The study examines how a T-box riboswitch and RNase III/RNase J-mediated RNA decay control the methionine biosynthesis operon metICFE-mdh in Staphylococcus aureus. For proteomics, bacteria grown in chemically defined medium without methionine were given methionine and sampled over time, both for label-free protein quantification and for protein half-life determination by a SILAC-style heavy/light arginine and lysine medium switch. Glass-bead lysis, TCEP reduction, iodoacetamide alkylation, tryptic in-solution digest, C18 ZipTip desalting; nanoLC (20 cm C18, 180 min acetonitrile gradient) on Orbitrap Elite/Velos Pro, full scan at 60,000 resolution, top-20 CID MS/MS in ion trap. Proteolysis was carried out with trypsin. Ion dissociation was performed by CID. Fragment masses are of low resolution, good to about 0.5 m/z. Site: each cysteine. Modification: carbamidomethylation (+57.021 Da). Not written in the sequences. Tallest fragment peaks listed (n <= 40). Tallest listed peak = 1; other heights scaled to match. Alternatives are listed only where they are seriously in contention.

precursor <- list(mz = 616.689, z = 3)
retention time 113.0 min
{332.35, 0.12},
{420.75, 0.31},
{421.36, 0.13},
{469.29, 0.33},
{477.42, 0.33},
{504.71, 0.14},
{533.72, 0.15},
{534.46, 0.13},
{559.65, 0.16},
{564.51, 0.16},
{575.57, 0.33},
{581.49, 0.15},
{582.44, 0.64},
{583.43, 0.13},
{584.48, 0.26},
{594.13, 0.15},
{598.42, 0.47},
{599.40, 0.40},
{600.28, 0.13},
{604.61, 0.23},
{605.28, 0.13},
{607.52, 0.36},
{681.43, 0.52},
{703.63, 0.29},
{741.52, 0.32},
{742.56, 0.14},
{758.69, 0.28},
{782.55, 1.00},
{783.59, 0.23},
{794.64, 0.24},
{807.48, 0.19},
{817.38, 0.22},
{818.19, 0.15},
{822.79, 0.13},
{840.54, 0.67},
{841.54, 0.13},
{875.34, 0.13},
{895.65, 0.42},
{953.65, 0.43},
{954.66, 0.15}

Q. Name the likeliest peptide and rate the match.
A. MGRPAVEVILTVLHAGGK, very strong

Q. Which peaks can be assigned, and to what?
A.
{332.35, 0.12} [y4],
{420.75, 0.31} [b8²⁺],
{421.36, 0.13} [?],
{469.29, 0.33} [y5],
{477.42, 0.33} [b9²⁺],
{504.71, 0.14} [?],
{533.72, 0.15} [?],
{534.46, 0.13} [?],
{559.65, 0.16} [?],
{564.51, 0.16} [?],
{575.57, 0.33} [b11-H2O²⁺],
{581.49, 0.15} [?],
{582.44, 0.64} [y6],
{583.43, 0.13} [y6 13C],
{584.48, 0.26} [b11²⁺],
{594.13, 0.15} [?],
{598.42, 0.47} [?],
{599.40, 0.40} [?],
{600.28, 0.13} [?],
{604.61, 0.23} [?],
{605.28, 0.13} [?],
{607.52, 0.36} [?],
{681.43, 0.52} [y7],
{703.63, 0.29} [?],
{741.52, 0.32} [b7],
{742.56, 0.14} [b7 13C],
{758.69, 0.28} [?],
{782.55, 1.00} [y8],
{783.59, 0.23} [y8 13C],
{794.64, 0.24} [b15²⁺],
{807.48, 0.19} [?],
{817.38, 0.22} [?],
{818.19, 0.15} [?],
{822.79, 0.13} [?],
{840.54, 0.67} [b8],
{841.54, 0.13} [b8 13C],
{875.34, 0.13} [?],
{895.65, 0.42} [y9],
{953.65, 0.43} [b9],
{954.66, 0.15} [b9 13C]

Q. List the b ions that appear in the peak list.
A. b7, b8, b9, b11 and b15.

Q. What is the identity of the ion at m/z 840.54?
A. You are looking at b8 at m/z 840.54, which corresponds to the first 8 residues (MGRPAVEV), charge 1+.

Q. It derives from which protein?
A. DNA gyrase subunit B (gyrB, P0A0K8), residues 94 to 111; it is shared, with other genes numbering 3.